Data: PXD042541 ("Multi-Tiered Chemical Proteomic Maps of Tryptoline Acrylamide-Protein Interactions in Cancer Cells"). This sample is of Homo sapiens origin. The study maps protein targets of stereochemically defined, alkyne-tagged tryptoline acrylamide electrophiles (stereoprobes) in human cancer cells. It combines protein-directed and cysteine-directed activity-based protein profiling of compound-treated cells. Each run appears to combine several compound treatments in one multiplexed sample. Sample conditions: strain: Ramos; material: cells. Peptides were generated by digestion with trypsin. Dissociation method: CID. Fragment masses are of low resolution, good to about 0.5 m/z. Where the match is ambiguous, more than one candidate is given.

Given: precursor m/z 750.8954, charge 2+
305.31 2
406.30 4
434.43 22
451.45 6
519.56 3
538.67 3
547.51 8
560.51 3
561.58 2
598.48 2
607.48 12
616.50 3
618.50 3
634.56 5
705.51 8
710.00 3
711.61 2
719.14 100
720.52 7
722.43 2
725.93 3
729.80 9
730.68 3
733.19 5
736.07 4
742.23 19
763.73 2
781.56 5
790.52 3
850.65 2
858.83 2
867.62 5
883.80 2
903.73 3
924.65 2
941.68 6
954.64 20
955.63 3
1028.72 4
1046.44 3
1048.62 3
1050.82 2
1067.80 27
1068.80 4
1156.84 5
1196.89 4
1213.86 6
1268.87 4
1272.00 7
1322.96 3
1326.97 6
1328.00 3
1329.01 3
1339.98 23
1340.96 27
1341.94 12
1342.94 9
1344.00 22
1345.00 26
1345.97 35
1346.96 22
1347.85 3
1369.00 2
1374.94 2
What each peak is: 560.51 -> y5 | 720.52 -> y6 | 867.62 -> y7 | 954.64 -> y8 | 1067.80 -> y9 | 434.43 -> b1 | 547.51 -> b2 | 634.56 -> b3 | 781.56 -> b4 | 941.68 -> b5 | 1028.72 -> b6 | 1156.84 -> b7 | 1213.86 -> b8 | 1326.97 -> b9 | 850.65 -> y7-NH3 | 616.50 -> b3-H2O | 763.73 -> b4-H2O | 519.56 -> a2 | 742.23 -> p-H2O^2 | 955.63 -> y8+i | 1068.80 -> y9+i | 1328.00 -> b9+i
Candidate peptides:
* [TMTpro]-EISFC[Carbamidomethyl]SQGIR (99%)
Chemical formula: C58[13C]7H106N16[15N]2O20S
Calculated mass: 1499.7727 Da
Precursor error: +2.4 ppm
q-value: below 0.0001
Protein match: TBC1 domain family member 1 (TBC1D1, Q86TI0)
Location: 318-327
Protein's organism: Homo sapiens
Observed mass: 1499.776 Da